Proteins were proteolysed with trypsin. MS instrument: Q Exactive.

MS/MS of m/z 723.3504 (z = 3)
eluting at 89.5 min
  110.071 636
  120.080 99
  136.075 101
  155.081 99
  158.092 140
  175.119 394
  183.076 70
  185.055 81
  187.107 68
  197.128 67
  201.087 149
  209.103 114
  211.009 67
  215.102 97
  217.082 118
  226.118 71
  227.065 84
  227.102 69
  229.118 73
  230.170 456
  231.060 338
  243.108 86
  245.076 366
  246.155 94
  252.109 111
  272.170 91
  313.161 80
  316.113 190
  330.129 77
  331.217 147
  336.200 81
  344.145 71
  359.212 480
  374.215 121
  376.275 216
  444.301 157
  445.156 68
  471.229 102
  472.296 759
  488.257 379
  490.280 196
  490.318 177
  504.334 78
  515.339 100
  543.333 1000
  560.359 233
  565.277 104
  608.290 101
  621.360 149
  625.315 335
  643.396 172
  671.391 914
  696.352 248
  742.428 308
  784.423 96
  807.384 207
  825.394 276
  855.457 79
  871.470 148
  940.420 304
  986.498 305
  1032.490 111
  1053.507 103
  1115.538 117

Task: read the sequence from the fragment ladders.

The precursor at m/z 723.3504, charge 3+, has a neutral mass of 2167.029 Da.

From a start of water plus a proton (19.018), the y ions read from the C-terminal end:
y1 175.119: +156.101 = R
y2 246.155: +71.036 = A
y3 374.215: +128.060 = Q
y4 488.257: +114.042 = N
y5 625.315: +137.058 = H
y6 696.352: +71.037 = A
y7 825.394: +129.042 = E
y8 940.420: +115.026 = D
y9 1053.507: +113.087 = L/I
Gap from the last y ion to MH+: 1114.53 = an unread stretch

With a proton (1.007) as the starting point, the b ladder from the N-terminus reads:
b1 359.212: +358.205 = E with the terminal +229.16
b2 472.296: +113.084 = L/I
b3 543.333: +71.037 = A
b4 671.391: +128.058 = Q
b5 742.428: +71.037 = A
b6 871.470: +129.042 = E
b7 986.498: +115.028 = D
b8 1115.538: +129.040 = E

The matching sequence is (+229.16)-ELAQAEDELDEAHNQAR, which has a calculated mass of 2167.034 Da. The masses do not tell L from I, so that choice is not read from the ladders.

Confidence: very strong
Peaks accounted for:
m/z 110.071: imm(H)
m/z 158.092: y1-NH3
m/z 175.119: y1
m/z 183.076: AE-H2O internal
m/z 201.087: AE internal
m/z 209.103: AH internal
m/z 217.082: ED-CO internal
m/z 227.065: ED-H2O internal
m/z 229.118: LD internal
m/z 230.170: cleaved tag
m/z 243.108: NQ internal
m/z 245.076: ED internal
m/z 246.155: y2
m/z 252.109: HN internal
m/z 313.161: y5^2
m/z 316.113: AED internal
m/z 331.217: a1
m/z 359.212: b1
m/z 374.215: y3
m/z 444.301: a2
m/z 445.156: AEDE internal
m/z 471.229: y4-NH3
m/z 472.296: b2
m/z 488.257: y4
m/z 515.339: a3
m/z 543.333: b3
m/z 608.290: y5-NH3
m/z 625.315: y5
m/z 643.396: a4
m/z 671.391: b4
m/z 696.352: y6
m/z 742.428: b5
m/z 807.384: y7-H2O
m/z 825.394: y7
m/z 871.470: b6
m/z 940.420: y8
m/z 986.498: b7
m/z 1053.507: y9
m/z 1115.538: b8